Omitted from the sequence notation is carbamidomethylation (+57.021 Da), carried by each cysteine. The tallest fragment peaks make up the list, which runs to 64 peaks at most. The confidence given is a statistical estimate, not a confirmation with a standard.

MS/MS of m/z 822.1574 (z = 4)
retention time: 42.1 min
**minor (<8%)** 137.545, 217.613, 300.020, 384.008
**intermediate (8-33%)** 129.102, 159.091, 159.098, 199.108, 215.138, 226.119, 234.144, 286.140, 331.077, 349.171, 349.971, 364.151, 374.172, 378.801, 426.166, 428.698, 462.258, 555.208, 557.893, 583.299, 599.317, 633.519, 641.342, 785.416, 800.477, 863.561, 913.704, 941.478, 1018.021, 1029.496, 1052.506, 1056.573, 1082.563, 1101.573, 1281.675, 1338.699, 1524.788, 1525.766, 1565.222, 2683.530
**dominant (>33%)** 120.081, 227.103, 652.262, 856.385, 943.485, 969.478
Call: RGNSPASEGLLTFDASSAWGPQISASVHLDSK (strong)
Modifications: none | Elemental formula: C142H221N41O49 | Explained intensity: 51% | Observed mass: 3284.600 Da | Residues whose order the peaks leave open: R1-A6, S7-G9, T12-A18, P21-Q22, S24-A25, S26-V27, S31-K32
Fragment ions: Imm-F = 120.081, y1-H2O = 129.102, Imm-W = 159.091, internal LT = 215.138, internal PQ = 226.119, y2 = 234.144, y3 = 349.171, internal TFD = 364.151, b9²⁺ = 428.698, y4 = 462.258, b6 = 583.299, y5 = 599.317, y12²⁺ = 641.342, y7 = 785.416, b9 = 856.385, a10 = 941.478, y9 = 943.485, b10 = 969.478, y10 = 1056.573, b11 = 1082.563, y12 = 1281.675, y13 = 1338.699, y14 = 1524.788

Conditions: Peptides were generated by digestion with trypsin. Spectra were acquired on Q Exactive.